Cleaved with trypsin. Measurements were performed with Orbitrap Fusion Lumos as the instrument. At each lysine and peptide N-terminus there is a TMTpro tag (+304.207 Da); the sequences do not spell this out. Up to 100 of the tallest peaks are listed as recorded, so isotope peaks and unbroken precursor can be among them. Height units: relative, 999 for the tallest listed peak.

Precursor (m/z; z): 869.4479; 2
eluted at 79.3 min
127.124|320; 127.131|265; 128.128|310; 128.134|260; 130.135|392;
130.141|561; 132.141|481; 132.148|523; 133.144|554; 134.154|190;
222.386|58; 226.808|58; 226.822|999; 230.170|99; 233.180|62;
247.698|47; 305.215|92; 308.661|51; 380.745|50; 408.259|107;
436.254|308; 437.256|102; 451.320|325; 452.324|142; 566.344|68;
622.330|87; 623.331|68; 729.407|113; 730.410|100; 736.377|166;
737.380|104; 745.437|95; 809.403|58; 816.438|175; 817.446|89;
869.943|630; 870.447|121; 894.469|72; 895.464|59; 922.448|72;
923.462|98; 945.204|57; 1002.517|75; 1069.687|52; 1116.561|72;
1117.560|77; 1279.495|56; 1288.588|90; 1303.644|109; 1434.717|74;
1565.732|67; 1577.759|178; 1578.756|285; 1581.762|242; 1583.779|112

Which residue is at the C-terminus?
Lysine (K).

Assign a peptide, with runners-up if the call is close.
#1 MWNWSYDK, 0.99

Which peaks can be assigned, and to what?
mz,ion
451.320,y1
566.344,y2
729.407,y3
816.438,y4
1002.517,y5
1116.561,y6
436.254,b1
622.330,b2
736.377,b3
922.448,b4
408.259,a1
305.215,cleaved tag
127.124,reporter
127.131,reporter
128.128,reporter
128.134,reporter
130.135,reporter
130.141,reporter
132.141,reporter
132.148,reporter
133.144,reporter
134.154,reporter
437.256,b1+i
452.324,y1+i
623.331,b2+i
730.410,y3+i
737.380,b3+i
817.446,y4+i
1117.560,y6+i

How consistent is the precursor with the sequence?
With a calculated m/z of 869.4494, the error comes to -1.7 ppm.

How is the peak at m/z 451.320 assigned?
That's y1 at m/z 451.320, in other words the last residue (K), charge 1+.

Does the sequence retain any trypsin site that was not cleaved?
Zero.